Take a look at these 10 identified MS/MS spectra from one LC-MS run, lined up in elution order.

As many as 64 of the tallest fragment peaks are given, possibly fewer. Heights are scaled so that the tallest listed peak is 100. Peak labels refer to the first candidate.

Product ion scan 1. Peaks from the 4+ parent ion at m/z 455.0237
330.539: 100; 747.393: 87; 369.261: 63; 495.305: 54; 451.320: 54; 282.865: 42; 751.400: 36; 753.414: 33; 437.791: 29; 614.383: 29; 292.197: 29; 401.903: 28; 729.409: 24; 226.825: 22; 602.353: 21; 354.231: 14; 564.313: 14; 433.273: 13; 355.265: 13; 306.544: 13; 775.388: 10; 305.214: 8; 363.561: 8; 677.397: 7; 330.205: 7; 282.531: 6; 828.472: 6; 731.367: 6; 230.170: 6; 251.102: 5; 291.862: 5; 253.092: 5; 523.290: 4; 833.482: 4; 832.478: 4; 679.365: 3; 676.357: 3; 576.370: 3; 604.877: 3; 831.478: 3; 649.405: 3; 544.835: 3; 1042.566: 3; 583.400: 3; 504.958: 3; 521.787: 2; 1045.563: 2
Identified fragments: 451.320: y1 +K[+304.2071]; 614.383: y2 +Y; 729.409: y3 +D; 828.472: y4 +V; 369.261: b1^2 +[+304.2071]-K[+304.2071]; 437.791: b2^2 +H; 292.197: b2^3; 495.305: b3^2 +D; 330.539: b3^3; 544.835: b4^2 +V; 363.561: b4^3; 602.353: b5^2 +D; 401.903: b5^3; 253.092: internal HD; 305.214: whole tag
Possible sequences: {"[+304.2071]-K[+304.2071]HDVDYK[+304.2071]": 0.99}

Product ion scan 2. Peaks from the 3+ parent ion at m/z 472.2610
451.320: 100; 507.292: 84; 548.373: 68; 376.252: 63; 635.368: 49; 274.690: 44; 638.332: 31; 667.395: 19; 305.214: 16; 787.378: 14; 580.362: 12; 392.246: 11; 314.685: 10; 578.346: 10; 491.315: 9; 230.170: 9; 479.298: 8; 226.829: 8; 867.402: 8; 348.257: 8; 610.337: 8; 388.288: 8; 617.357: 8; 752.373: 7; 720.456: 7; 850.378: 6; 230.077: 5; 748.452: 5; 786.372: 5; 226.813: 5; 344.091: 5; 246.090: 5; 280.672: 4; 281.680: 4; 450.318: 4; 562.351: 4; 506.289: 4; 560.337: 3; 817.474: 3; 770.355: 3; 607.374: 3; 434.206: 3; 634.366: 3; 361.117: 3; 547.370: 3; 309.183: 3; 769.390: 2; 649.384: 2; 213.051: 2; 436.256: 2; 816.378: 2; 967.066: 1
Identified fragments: 451.320: y1 +K[+304.2071]; 548.373: y2 +P; 274.690: y2^2; 376.252: b1 +[+304.2071]-A; 507.292: b2 +M; 638.332: b3 +M; 752.373: b4 +N; 867.402: b5 +D; 850.378: b5-NH3; 348.257: a1; 479.298: a2; 610.337: a3; 230.077: internal ND; 246.090: internal MN; 361.117: internal MND; 305.214: whole tag
Possible sequences: {"[+304.2071]-AMMNDPK[+304.2071]": 0.99}

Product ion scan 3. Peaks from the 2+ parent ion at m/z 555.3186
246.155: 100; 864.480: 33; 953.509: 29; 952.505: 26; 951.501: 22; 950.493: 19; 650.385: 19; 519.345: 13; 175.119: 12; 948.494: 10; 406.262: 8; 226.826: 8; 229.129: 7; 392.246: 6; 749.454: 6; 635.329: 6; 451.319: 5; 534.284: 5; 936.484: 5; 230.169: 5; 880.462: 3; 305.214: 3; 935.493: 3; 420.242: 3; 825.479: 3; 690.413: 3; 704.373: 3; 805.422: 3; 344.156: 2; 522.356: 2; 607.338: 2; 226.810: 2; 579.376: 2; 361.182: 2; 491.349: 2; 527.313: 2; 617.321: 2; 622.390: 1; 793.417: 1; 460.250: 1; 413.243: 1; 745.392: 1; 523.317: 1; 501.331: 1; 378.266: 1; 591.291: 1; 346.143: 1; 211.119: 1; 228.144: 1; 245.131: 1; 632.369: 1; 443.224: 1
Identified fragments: 175.119: y1 +R; 246.155: y2 +A; 361.182: y3 +D; 460.250: y4 +V; 591.291: y5 +M; 704.373: y6 +L; 406.262: b1 +[+304.2071]-T; 519.345: b2 +L; 650.385: b3 +M; 749.454: b4 +V; 864.480: b5 +D; 228.144: y2-H2O; 229.129: y2-NH3; 344.156: y3-NH3; 443.224: y4-NH3; 501.331: b2-H2O; 632.369: b3-H2O; 378.266: a1; 491.349: a2; 622.390: a3; 245.131: internal LM; 346.143: internal MVD; 305.214: whole tag
Possible sequences: {"[+304.2071]-TLMVDAR": 0.99}

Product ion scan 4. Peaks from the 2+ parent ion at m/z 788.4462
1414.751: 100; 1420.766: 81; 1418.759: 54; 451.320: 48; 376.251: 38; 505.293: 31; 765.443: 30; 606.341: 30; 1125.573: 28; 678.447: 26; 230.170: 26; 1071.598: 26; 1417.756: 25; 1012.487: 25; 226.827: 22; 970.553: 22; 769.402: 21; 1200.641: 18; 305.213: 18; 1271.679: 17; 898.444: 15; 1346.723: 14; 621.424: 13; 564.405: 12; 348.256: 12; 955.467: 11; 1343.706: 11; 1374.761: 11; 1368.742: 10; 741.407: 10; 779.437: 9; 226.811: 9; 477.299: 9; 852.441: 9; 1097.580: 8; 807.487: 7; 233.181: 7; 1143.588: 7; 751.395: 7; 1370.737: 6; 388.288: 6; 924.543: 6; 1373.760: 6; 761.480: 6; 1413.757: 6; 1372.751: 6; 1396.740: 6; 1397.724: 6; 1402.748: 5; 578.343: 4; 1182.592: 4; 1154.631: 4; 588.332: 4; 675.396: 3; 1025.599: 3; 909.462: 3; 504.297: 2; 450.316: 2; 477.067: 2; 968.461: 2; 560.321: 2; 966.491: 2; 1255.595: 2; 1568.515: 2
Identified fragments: 451.320: y1 +K[+304.2071]; 564.405: y2 +I; 678.447: y3 +N; 807.487: y4 +E; 769.402: b4; 898.444: b5 +E; 1012.487: b6 +N; 1125.573: b7 +I; 751.395: b4-H2O; 741.407: a4; 1097.580: a7; 779.437: precursor-H2O^2; 305.213: whole tag
Possible sequences: {"[+304.2071]-SYDVENIK[+304.2071]": 0.90}

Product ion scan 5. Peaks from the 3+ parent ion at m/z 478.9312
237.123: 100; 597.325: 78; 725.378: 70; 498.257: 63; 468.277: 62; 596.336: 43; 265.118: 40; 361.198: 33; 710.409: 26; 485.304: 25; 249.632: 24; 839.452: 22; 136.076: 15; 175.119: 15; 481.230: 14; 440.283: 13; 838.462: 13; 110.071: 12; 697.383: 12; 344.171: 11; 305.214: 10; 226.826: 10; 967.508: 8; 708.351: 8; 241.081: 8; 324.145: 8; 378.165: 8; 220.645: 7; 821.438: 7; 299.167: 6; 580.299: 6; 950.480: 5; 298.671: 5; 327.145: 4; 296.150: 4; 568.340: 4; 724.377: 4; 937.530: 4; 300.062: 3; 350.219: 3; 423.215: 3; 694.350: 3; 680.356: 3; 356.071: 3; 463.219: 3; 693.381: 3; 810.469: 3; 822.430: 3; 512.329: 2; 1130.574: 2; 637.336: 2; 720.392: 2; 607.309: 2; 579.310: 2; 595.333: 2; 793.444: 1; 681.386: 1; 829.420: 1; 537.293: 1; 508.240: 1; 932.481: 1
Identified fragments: 175.119: y1 +R; 361.198: y2 +W; 498.257: y3 +H; 249.632: y3^2; 597.325: y4 +V; 299.167: y4^2; 710.409: y5 +I; 839.452: y6 +E; 967.508: y7 +Q; 468.277: b1 +[+304.2071]-Y; 596.336: b2 +Q; 725.378: b3 +E; 838.462: b4 +I; 937.530: b5 +V; 344.171: y2-NH3; 481.230: y3-NH3; 580.299: y4-NH3; 693.381: y5-NH3; 822.430: y6-NH3; 950.480: y7-NH3; 579.310: b2-NH3; 708.351: b3-NH3; 821.438: b4-NH3; 440.283: a1; 568.340: a2; 697.383: a3; 810.469: a4; 296.150: internal HW-CO; 324.145: internal HW; 350.219: internal IVH; 423.215: internal VHW; 110.071: imm H; 136.076: imm Y; 305.214: whole tag
Possible sequences: {"[+304.2071]-YQEIVHWR": 0.99}

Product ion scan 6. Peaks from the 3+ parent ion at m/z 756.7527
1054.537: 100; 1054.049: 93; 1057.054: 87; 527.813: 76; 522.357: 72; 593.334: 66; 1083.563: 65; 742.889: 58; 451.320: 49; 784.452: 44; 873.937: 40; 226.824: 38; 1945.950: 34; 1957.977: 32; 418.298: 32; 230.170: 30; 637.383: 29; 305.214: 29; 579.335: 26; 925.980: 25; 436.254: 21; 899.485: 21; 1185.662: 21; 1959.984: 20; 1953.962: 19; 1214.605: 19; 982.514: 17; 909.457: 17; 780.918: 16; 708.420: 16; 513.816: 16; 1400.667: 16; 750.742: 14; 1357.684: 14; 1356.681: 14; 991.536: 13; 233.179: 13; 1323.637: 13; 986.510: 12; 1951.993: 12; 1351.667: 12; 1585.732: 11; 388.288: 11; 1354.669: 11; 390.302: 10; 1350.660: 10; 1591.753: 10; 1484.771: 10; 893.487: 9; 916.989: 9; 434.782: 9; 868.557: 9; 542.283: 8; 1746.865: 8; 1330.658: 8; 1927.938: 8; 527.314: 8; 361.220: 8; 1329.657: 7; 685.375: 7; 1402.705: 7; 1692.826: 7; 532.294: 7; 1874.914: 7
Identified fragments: 451.320: y1 +K[+304.2071]; 708.420: y3 +EQ; 991.536: y6 +PAD; 925.980: y13^2; 418.298: b1 +[+304.2071]-I; 532.294: b6^2; 780.918: b11^2; 390.302: a1; 750.742: precursor-H2O^3; 305.214: whole tag
Possible sequences: {"[+304.2071]-IPNYRDLTPADEQK[+304.2071]": 0.90}
Apparently also in the isolation window: [+304.2071]-MK[+304.2071]GEMPSDFDAK[+304.2071], charge 3, m/z 756.74; its peaks: 522.357: y2; 637.383: y3; 784.452: y4; 868.557: b2; 986.510: y6; 1083.563: y7; 1185.662: b5; 1214.605: y8; 1400.667: y10; 1484.771: b8; 1746.865: b10

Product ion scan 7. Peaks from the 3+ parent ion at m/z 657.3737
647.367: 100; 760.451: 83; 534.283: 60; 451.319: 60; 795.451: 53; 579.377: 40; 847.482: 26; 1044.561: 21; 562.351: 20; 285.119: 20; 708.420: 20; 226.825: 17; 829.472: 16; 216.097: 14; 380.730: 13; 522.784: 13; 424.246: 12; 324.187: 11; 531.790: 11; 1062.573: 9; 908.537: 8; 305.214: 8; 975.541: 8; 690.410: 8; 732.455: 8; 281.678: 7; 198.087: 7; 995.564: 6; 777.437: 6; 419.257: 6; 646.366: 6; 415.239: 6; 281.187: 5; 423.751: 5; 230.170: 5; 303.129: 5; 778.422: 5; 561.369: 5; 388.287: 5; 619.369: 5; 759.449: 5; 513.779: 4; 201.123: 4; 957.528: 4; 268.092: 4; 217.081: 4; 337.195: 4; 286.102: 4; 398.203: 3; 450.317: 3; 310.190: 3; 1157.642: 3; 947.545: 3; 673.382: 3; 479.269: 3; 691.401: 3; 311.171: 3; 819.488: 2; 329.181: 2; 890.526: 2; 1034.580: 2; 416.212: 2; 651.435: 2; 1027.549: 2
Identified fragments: 451.319: y1 +K[+304.2071]; 579.377: y2 +Q; 708.420: y3 +E; 795.451: y4 +S; 908.537: y5 +L; 995.564: y6 +S; 419.257: b1 +[+304.2071]-N; 534.283: b2 +D; 647.367: b3 +L; 760.451: b4 +L; 847.482: b5 +S; 975.541: b6 +Q; 1062.573: b7 +S; 561.369: y2-H2O; 562.351: y2-NH3; 281.678: y2-NH3^2; 690.410: y3-H2O; 777.437: y4-H2O; 778.422: y4-NH3; 890.526: y5-H2O; 829.472: b5-H2O; 957.528: b6-H2O; 1044.561: b7-H2O; 1157.642: b8-H2O; 619.369: a3; 732.455: a4; 819.488: a5; 947.545: a6; 1034.580: a7; 198.087: internal SQ-H2O; 201.123: internal LS; 216.097: internal SQ; 217.081: internal SE; 285.119: internal SQS-H2O; 303.129: internal SQS; 311.171: internal LSQ-H2O; 329.181: internal LSQ; 416.212: internal LSQS; 305.214: whole tag
Possible sequences: {"[+304.2071]-NDLLSQSLSEQK[+304.2071]": 0.99}

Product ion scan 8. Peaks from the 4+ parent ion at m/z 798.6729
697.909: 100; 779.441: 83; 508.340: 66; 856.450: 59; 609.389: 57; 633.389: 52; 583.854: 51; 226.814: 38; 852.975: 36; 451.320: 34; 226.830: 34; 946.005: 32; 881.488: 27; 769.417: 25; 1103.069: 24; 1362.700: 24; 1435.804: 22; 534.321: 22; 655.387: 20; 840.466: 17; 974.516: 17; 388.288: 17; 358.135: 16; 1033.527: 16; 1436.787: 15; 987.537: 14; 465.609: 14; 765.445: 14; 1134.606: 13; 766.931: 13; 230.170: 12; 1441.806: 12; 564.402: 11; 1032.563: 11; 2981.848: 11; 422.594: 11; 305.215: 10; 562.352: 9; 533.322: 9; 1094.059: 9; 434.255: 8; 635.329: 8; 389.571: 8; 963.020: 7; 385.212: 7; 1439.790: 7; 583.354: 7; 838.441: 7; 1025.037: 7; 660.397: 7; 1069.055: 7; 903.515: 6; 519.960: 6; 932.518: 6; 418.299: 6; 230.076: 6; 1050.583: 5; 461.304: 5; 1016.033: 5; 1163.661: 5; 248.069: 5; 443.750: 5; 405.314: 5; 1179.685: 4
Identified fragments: 451.320: y1 +K[+304.2071]; 508.340: y2 +G; 609.389: y3 +T; 769.417: y4 +C[+57.0215]; 385.212: y4^2; 856.450: y5 +S; 635.329: b4; 534.321: b5^2 +K[+304.2071]; 583.854: b6^2 +V; 633.389: b7^2 +V; 697.909: b8^2 +E; 779.441: b9^2 +Y; 852.975: b10^2 +F; 881.488: b11^2 +G; 946.005: b12^2 +E; 974.516: b13^2 +G; 1025.037: b14^2 +T; 838.441: y5-H2O; 1016.033: b14-H2O^2; 1103.069: b16-H2O^2; 248.069: internal SC[+57.0215]; 305.215: whole tag
Possible sequences: {"[+304.2071]-GGTDK[+304.2071]VVEYFGEGTSSISC[+57.0215]TGK[+304.2071]": 0.99}

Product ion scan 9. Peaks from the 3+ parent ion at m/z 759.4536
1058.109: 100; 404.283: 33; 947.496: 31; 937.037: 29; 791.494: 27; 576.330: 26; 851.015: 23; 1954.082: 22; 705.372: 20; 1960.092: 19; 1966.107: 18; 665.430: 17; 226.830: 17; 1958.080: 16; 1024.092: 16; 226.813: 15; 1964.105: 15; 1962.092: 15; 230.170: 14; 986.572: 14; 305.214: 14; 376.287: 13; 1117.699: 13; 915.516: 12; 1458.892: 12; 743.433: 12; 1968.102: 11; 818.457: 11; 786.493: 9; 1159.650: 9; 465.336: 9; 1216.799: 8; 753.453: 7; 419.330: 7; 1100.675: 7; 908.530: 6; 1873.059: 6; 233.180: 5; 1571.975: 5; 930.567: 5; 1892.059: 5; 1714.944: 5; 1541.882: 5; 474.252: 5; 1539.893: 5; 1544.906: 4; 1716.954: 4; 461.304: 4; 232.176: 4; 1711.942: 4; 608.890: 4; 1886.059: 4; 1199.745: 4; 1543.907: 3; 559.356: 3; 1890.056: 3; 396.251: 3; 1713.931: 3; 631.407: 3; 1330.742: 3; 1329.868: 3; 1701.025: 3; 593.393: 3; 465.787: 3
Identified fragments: 608.890: y8^2; 665.430: y9^2 +I; 1458.892: y10 +E; 1571.975: y11 +I; 786.493: y11^2; 1701.025: y12 +E; 851.015: y12^2; 908.530: y13^2 +D; 1873.059: y14 +G; 937.037: y14^2; 404.283: b1 +[+304.2071]-V; 461.304: b2 +G; 576.330: b3 +D; 705.372: b4 +E; 818.457: b5 +I; 947.496: b6 +E; 1199.745: y8-NH3; 376.287: a1; 753.453: precursor-H2O^3; 305.214: whole tag
Possible sequences: {"[+304.2071]-VGDEIEIIGIRPTQK[+304.2071]": 0.99}

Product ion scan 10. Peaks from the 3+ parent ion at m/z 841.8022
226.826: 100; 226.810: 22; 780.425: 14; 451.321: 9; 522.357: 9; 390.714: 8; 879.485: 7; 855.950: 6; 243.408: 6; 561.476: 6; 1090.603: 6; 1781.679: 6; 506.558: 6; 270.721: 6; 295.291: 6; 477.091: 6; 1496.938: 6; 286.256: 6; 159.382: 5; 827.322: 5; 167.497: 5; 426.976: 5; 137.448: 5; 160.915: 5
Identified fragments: 451.321: y1 +K[+304.2071]; 522.357: y2 +A; 1090.603: y7; 780.425: b4; 879.485: b5 +V
Possible sequences: {"[+304.2071]-EAFQVVLNLDPDNELAK[+304.2071]": 0.90}

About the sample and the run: The specimen is from Bdellovibrio bacteriovorus HD100. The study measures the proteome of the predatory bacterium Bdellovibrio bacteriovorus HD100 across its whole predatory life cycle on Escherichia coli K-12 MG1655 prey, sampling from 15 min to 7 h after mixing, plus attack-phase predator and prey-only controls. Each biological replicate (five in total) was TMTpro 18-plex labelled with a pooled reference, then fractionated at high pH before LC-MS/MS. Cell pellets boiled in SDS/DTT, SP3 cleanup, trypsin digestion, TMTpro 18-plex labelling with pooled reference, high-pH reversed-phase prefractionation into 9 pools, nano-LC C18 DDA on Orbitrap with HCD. The enzyme used for digestion was trypsin. Spectrometer: Orbitrap Fusion Lumos.